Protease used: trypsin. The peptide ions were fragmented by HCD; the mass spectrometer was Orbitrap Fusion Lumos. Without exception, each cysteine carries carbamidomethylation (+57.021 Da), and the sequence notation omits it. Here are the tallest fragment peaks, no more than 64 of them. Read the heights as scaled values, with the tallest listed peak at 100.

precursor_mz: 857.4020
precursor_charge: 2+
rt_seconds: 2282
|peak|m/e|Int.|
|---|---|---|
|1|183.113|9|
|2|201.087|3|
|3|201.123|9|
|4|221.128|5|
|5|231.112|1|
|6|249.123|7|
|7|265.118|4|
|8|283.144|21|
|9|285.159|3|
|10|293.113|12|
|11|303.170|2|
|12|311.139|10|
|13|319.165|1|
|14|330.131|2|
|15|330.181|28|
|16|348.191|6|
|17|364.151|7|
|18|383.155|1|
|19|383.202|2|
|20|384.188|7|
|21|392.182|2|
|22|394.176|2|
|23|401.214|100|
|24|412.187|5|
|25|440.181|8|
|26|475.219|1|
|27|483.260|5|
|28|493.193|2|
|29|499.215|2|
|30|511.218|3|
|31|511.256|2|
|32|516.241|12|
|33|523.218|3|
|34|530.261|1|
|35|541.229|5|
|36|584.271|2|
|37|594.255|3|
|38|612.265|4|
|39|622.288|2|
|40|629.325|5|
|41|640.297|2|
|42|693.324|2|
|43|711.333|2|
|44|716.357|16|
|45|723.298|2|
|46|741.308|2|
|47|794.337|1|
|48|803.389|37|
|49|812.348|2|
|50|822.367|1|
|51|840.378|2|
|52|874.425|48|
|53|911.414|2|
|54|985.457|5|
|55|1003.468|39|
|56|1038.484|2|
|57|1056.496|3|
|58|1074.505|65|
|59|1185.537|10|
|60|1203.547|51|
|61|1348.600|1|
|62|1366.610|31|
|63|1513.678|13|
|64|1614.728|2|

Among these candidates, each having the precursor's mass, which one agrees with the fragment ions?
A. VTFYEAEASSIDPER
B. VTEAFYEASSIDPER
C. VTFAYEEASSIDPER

A, i.e. VTFYEAEASSIDPER. b and y ion matches: 19 for A, 13 for B and 15 for C.

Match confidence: 99%
Interpreted peaks: 401.21 y3, 516.24 y4, 629.33 y5, 716.36 y6, 803.39 y7, 874.43 y8, 1003.47 y9, 1074.51 y10, 1203.55 y11, 1366.61 y12, 1513.68 y13, 1614.73 y14, 201.12 b2, 348.19 b3, 511.26 b4, 640.30 b5, 711.33 b6, 840.38 b7, 911.41 b8, 383.20 y3-H2O, 384.19 y3-NH3, 499.22 y4-NH3, 985.46 y9-H2O, 1056.50 y10-H2O, 1185.54 y11-H2O, 1348.60 y12-H2O, 183.11 b2-H2O, 330.18 b3-H2O, 622.29 b5-H2O, 693.32 b6-H2O, 822.37 b7-H2O, 483.26 a4, 201.09 int. EA, 221.13 int. TF-CO, 231.11 int. TF-H2O, 249.12 int. TF, 265.12 int. YE-CO, 283.14 int. FY-CO, 293.11 int. YE, 311.14 int. FY, 330.13 int. EAE, 364.15 int. YEA, 394.18 int. TFY-H2O, 412.19 int. TFY, 440.18 int. FYE, 493.19 int. YEAE, 511.22 int. FYEA, 541.23 int. TFYE